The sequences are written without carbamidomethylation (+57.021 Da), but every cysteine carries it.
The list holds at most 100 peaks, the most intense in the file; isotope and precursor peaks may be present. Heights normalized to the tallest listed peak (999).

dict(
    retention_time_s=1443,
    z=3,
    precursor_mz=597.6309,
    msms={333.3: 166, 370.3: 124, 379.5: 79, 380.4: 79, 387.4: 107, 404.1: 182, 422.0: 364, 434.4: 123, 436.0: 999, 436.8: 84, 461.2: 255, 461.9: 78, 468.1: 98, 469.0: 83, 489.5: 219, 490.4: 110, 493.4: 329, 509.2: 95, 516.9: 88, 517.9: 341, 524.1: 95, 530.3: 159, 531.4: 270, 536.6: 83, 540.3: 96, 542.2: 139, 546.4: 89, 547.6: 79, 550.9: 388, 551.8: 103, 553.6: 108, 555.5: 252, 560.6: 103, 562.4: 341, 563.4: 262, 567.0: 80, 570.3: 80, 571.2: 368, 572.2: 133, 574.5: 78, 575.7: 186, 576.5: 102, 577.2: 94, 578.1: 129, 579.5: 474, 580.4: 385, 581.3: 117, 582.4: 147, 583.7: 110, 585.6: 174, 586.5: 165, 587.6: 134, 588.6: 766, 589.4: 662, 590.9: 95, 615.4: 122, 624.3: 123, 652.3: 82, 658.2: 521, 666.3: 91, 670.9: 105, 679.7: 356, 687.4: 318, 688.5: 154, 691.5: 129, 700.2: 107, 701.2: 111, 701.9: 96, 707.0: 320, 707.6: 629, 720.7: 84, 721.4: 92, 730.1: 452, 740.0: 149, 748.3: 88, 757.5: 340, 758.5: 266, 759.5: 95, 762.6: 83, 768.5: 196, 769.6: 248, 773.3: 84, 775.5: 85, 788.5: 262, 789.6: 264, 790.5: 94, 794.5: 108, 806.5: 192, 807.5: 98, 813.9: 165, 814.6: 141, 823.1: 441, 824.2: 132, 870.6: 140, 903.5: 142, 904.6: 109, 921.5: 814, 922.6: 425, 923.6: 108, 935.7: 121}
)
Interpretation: VRPMSWIDDQETSVK, 0.99
Molecular formula: C77H123N21O26S
Calculated mass: 1789.8669 Da
Matched intensity: 33%
Cleavages seen: 9 of 14
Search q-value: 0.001
Measured neutral mass: 1789.871 Da
Fragment ions:
m/z 333.3: y3
m/z 434.4: y4
m/z 691.5: y6
m/z 806.5: y7
m/z 404.1: y7++
m/z 921.5: y8
m/z 517.9: y9++
m/z 768.5: y13++
m/z 571.2: b5
m/z 757.5: b6
m/z 379.5: b6++
m/z 870.6: b7
m/z 436.0: b7++
m/z 493.4: b8++
m/z 550.9: b9++
m/z 679.7: b11++
m/z 730.1: b12++
m/z 823.1: b14++
m/z 572.2: b5 iso1
m/z 807.5: y7 iso1
m/z 922.6: y8 iso1

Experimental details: The sample was prepared from Leishmania infantum. Affinity purification–mass spectrometry was used to define the interactomes of the Cullin-1-RING ligase components SKP1 and CUL1 in Leishmania infantum promastigotes. Lines expressing endogenously tagged 3xmyc-mCherry::SKP1 or 3xmyc-mCherry::CUL1 (three replicates each) were immunoprecipitated with anti-myc beads and compared to the untagged parental Cas9 T7 line (two replicates) as a negative control. Sample details: material: promastigote cells; genotype: 3xmyc-mCherry::CUL1 tagged; treatment: anti-myc pull-down, bait CUL1; extract: anti-myc immunoprecipitate, on-bead tryptic digest. Digestion protease: trypsin. Precursors were fragmented using CID; instrument: LTQ Orbitrap Velos. Expect fragment mass errors of up to 0.5 m/z.